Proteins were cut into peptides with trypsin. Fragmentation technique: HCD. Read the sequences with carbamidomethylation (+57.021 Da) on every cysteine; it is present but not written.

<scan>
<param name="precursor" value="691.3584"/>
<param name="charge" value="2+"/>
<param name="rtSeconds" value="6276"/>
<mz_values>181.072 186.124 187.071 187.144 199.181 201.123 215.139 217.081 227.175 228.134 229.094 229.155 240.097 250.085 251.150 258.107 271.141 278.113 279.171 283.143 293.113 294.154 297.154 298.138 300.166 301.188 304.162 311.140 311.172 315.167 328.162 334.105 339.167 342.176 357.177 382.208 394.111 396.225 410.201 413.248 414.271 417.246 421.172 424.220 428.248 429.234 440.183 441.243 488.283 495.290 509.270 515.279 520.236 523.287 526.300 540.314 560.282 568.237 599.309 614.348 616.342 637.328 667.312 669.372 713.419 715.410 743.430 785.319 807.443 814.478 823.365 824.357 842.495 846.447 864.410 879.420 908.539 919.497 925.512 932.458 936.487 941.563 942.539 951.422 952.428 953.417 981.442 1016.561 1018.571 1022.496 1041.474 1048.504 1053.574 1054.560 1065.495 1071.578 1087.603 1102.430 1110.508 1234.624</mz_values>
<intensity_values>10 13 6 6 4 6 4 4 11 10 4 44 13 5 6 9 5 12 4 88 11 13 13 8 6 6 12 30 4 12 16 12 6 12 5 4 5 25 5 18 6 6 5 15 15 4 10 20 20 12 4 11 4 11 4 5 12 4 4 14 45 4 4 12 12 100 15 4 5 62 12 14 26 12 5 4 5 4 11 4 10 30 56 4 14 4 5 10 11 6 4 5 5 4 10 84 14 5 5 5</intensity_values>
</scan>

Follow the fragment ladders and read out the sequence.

The uncharged mass of the precursor at m/z 691.3584 (2+) is 1380.702 Da.

From a start of water plus a proton (19.018), the y ions read from the C-terminal end:
y2 304.162: +285.144 = a gap, perhaps E + R, or V + W
y3 417.246: +113.084 = L/I
y4 488.283: +71.037 = A
y5 616.342: +128.059 = Q
y6 715.410: +99.068 = V
y7 814.478: +99.068 = V
y8 942.539: +128.061 = Q
y9 1071.578: +129.039 = E
Step from the final y ion to the whole peptide (MH+): 310.13 = a gap, perhaps F + Y

b series, read from the N-terminus, beginning at a proton (1.007):
b2 311.140: +310.133 = a gap, perhaps F + Y
b3 440.183: +129.043 = E
b4 568.237: +128.054 = Q
b5 667.312: +99.075 = V

From these steps alone: (310.133 Da)EQVVQAL(285.144 Da). Any L could be I.

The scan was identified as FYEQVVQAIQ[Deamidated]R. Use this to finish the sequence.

FY weighs 310.132, for the gap of 310.133.
Q[Deamidated]R weighs 285.144, for the gap of 285.144.
Calculated mass 1380.704 Da; observed 1380.702 Da.

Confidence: confident, 99%
Identified fragments: y2 at 304.162, y3 at 417.246, y4 at 488.283, y5 at 616.342, y6 at 715.410, y7 at 814.478, y8 at 942.539, y9 at 1071.578, b2 at 311.140, b3 at 440.183, b4 at 568.237, b5 at 667.312, y5-NH3 at 599.309, y8-NH3 at 925.512, y9-H2O at 1053.574, y9-NH3 at 1054.560, a2 at 283.143, QV internal at 228.134, EQ-H2O internal at 240.097, EQ internal at 258.107, YE internal at 293.113, EQV-H2O internal at 339.167, EQV internal at 357.177, YEQ internal at 421.172